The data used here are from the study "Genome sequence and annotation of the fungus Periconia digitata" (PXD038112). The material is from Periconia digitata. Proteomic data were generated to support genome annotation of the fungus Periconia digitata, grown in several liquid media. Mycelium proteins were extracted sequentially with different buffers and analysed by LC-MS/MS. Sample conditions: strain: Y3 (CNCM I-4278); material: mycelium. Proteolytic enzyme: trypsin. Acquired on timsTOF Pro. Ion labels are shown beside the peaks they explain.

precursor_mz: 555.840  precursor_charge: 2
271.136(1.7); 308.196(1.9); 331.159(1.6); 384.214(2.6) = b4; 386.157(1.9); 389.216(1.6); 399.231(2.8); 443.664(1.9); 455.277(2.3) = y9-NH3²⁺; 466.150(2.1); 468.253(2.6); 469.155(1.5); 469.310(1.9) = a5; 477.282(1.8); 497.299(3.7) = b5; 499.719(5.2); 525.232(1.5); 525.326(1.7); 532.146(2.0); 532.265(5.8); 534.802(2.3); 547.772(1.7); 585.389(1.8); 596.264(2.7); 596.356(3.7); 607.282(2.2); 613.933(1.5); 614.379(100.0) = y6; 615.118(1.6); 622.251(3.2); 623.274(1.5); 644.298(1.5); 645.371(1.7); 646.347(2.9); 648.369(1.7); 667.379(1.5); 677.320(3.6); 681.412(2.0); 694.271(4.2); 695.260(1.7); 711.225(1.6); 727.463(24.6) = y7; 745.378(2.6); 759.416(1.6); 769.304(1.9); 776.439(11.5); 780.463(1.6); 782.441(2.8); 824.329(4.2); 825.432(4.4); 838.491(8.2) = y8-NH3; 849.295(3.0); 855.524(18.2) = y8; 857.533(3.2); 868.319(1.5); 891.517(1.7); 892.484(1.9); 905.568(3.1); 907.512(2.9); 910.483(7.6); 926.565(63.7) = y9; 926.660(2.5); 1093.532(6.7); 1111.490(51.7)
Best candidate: AIAQLPGLSLK
Chance of being right: 0.65
Lower-ranked matches: -